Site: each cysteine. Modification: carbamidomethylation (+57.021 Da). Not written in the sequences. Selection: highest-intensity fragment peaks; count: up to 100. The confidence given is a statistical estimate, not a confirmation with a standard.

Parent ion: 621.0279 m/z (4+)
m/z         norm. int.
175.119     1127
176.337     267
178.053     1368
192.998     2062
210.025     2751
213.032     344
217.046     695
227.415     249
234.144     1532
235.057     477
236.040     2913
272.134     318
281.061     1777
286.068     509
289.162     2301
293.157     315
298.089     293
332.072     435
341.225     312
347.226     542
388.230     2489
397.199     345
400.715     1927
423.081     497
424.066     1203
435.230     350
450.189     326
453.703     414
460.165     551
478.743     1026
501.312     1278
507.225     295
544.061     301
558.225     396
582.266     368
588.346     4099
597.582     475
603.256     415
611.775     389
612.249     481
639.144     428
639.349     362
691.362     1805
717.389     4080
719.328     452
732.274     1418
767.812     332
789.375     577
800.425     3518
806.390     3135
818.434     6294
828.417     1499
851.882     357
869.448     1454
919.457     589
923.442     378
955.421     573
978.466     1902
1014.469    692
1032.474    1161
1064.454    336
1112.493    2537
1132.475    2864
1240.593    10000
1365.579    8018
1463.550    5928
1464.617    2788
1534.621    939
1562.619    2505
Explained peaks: 1365.579: b12-H3PO4, 1463.550: b12, 806.390: y7, 1464.617: b13-H3PO4, 1562.619: b13, 691.362: y6, 234.144: y2, 732.274: b12 2+, 1534.621: a13, 919.457: y8, 789.375: y7-NH3, 460.165: DSQE internal, 347.226: y3, 597.582: b15 3+, 582.266: b10-H3PO4 2+, 450.189: b11 3+, 293.157: b5 2+
Leading candidate: RKANDES(ph)NEHSDVIDSQELSK - 0.60; alternatively RKANDESNEHS(ph)DVIDSQELSK - 0.05

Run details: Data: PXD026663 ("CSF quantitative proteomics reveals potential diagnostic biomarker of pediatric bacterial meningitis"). The biological material was derived from Homo sapiens. Recorded for this sample: material: cerebrospinal fluid. Proteolysis: trypsin. The data come from Q Exactive. Fragments with a clear isotope pattern were recalculated as singly charged ions.